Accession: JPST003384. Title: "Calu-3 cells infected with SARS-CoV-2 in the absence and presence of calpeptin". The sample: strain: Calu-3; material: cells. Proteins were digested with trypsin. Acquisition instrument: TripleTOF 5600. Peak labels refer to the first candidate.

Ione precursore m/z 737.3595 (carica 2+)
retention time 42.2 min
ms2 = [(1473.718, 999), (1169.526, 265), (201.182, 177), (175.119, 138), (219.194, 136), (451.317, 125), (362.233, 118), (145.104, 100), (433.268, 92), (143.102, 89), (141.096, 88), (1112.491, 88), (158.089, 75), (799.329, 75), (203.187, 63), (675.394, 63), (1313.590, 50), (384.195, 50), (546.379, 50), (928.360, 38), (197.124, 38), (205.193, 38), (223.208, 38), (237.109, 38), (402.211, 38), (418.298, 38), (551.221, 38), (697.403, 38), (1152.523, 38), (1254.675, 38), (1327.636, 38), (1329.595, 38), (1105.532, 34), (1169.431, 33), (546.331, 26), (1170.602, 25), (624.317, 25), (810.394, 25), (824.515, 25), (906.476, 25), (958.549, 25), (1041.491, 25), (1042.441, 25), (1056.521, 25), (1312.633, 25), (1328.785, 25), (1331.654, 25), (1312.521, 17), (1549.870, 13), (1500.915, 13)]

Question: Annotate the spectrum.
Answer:
* 175.12 = y1
* 799.33 = y7
* 928.36 = y8
* 1112.49 = y10
* 362.23 = b1
* 433.27 = b2
* 675.39 = b4
* 906.48 = b7
* 1152.52 = b9
* 158.09 = y1-NH3
* 402.21 = y3-NH3

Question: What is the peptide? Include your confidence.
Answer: (itraq8)-GALEGSSC(mmts)PFR
Estimated probability: 99%

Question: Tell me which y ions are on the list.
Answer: y1, y7, y8 and y10.